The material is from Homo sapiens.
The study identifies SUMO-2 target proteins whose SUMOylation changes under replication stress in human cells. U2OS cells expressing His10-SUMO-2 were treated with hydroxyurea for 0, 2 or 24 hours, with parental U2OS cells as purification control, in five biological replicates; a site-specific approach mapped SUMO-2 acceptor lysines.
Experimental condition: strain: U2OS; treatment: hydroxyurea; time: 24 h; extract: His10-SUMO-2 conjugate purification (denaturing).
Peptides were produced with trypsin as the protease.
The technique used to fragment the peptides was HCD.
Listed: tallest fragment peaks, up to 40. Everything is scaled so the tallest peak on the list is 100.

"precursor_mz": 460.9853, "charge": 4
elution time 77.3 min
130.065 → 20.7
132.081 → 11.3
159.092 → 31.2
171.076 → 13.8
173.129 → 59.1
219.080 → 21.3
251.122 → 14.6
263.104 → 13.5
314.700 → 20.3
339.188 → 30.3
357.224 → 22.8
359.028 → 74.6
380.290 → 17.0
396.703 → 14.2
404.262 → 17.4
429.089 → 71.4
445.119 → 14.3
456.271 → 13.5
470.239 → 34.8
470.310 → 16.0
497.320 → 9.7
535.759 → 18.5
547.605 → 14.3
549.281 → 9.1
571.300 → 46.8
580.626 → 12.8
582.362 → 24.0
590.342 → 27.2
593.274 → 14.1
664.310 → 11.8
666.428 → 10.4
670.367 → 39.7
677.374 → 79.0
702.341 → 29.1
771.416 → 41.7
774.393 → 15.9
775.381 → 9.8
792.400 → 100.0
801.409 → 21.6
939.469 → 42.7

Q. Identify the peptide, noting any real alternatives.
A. TVRLWDMFDSWRTK 99%

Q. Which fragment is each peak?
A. {"y3": 404.262, "y4": 590.342, "y5": 677.374, "y5²⁺": 339.188, "y6": 792.400, "y6²⁺": 396.703, "y7": 939.469, "y7²⁺": 470.239, "y8²⁺": 535.759, "y9²⁺": 593.274, "y12³⁺": 547.605, "y13³⁺": 580.626, "b3": 357.224, "b4": 470.310, "b6": 771.416, "y6-H2O": 774.393, "y6-NH3": 775.381, "a2": 173.129, "internal FD": 263.104, "internal RLW": 456.271, "internal RLWD": 571.300, "imm W": 159.092}

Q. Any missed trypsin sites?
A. 2, on the C-terminal side of R3 and R12.

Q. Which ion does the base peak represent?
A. mz=792.400; ion=y6; description=the last 6 residues (DSWRTK), charge 1+

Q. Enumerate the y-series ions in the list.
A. y3, y4, y5, y6, y7, y8, y9, y12 and y13.